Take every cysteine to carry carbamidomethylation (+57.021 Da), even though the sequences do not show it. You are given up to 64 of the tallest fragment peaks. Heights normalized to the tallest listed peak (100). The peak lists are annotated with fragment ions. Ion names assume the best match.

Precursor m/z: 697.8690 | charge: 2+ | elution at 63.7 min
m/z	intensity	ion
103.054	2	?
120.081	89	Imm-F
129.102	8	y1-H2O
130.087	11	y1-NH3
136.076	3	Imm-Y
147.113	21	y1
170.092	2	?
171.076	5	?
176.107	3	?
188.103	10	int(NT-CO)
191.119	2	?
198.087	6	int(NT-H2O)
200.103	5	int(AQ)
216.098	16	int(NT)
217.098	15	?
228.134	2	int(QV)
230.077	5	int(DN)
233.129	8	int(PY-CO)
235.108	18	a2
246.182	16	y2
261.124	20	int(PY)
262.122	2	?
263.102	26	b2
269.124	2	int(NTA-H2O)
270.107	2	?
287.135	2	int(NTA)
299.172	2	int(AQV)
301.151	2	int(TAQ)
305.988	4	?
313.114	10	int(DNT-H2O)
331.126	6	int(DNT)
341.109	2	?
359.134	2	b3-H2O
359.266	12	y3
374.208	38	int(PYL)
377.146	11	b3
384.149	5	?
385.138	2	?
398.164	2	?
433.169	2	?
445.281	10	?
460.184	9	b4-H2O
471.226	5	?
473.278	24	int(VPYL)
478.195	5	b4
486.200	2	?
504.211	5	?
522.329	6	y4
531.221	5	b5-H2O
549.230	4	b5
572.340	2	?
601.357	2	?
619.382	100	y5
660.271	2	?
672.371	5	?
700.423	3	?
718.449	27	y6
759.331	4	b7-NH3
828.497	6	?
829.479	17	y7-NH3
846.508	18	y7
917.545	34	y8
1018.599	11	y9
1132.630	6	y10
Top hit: FDNTAQVPYLVK (very high)
Modified residues: none
Calculated mass: 1393.7242 Da
Precursor mass error: -0.5 ppm
Matched intensity: 87%
Bond coverage: 10 of 11
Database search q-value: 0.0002
Protein: Peroxiredoxin (cotE, Q18BV5)
Order not shown by the fragments: F1-D2

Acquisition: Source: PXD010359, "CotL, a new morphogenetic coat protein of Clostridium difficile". Taxonomy: Clostridioides difficile 630. Experimental condition: strain: 630; material: spores; extract: total spore proteins, urea 8 M. The sample was digested using trypsin. Fragmentation: HCD; instrument: Q Exactive HF.